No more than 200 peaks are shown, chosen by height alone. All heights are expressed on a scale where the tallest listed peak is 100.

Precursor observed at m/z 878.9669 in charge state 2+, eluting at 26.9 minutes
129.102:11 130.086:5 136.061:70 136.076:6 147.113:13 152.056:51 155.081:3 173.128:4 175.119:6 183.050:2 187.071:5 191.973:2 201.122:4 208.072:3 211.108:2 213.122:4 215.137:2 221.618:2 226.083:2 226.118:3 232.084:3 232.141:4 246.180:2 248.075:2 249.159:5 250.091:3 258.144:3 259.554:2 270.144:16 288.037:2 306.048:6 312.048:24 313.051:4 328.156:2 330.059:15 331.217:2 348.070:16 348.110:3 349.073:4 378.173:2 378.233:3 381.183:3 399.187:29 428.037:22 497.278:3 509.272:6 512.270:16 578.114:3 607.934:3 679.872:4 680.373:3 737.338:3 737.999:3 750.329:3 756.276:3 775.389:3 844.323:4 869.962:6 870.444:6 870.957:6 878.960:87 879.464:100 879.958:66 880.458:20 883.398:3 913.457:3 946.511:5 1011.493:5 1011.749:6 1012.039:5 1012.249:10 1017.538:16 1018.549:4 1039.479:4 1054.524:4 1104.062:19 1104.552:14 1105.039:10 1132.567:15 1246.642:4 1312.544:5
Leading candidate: [Formyl]-LAGELLDASNNRGTAVK
Reliability: very likely, 90%
Mods: formylation on the N-terminus | Molecular formula: C73H125N23O27 | Monoisotopic mass: 1755.9115 Da | Error: +4.4 ppm | Explained intensity: 50% | Bonds covered: 9 of 16 | Order not fixed by the main ion series: L1-A2, S9-A15
Assignments: 129.102 = y1-H2O | 130.086 = y1-NH3 | 147.113 = y1 | 213.122 = b2 | 246.180 = y2 | 270.144 = b3 | 399.187 = b4 | 509.272 = y10++ | 512.270 = b5 | 679.872 = y13++ | 680.373 = y13++ isotope | 869.962 = parent-H2O++ | 870.444 = parent-NH3++ | 878.960 = parent++ | 879.464 = parent++ isotope | 879.958 = parent++ 2nd isotope | 880.458 = parent++ 3rd isotope | 946.511 = y9 | 1017.538 = y10 | 1018.549 = y10 isotope | 1132.567 = y11

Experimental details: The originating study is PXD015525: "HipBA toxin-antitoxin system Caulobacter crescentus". The specimen is from Caulobacter vibrioides NA1000. Conditions of this sample: strain: NA1000; material: cells; genotype: wild type; time: exponential phase; medium: PYE; extract: SCX fraction, IMAC phosphopeptide enrichment. The digestion used trypsin. These are HCD spectra acquired on Q Exactive.